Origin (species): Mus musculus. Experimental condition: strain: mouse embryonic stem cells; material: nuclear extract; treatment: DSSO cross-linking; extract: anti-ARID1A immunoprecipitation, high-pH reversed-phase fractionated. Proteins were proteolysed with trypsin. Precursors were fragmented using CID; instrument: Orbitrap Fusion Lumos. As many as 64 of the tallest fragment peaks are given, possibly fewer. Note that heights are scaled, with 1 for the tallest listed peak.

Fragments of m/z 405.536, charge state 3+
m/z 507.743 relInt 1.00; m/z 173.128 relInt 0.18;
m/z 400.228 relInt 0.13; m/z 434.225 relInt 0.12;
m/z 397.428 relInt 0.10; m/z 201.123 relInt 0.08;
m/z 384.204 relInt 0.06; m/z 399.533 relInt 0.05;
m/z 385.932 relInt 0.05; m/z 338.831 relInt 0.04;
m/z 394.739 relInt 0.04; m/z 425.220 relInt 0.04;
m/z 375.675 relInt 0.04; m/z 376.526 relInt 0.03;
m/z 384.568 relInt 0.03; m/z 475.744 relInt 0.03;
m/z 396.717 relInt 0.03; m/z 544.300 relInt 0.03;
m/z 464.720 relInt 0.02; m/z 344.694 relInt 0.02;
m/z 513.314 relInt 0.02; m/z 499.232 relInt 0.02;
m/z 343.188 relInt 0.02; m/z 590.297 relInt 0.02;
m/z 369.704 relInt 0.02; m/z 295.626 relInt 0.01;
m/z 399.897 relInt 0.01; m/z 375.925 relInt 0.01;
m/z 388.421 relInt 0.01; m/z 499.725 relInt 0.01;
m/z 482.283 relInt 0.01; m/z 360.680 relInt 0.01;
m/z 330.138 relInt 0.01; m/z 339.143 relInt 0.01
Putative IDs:
1. SLM(+15.99)EQQGHLR 90%
Modified residues: oxidation on M3; Formula: C49H83N17O17S; Monoisotopic mass: 1213.5874 Da; Matched intensity: 72%; Bonds covered: 5 of 9; Taxon: Mus musculus; Observed mass: 1213.586 Da; Order not fixed by the main ion series: G7-R10
Fragment annotation: 173.128 [a2], 201.123 [b2], 338.831 [y8^3], 369.704 [y6^2], 376.526 [y9^3], 384.204 [parent-CH4SO^3], 399.533 [parent-H2O^3], 425.220 [y7-H2O^2], 434.225 [y7^2], 475.744 [y8-CH4SO^2], 482.283 [y4], 499.232 [y8-NH3^2], 507.743 [y8^2]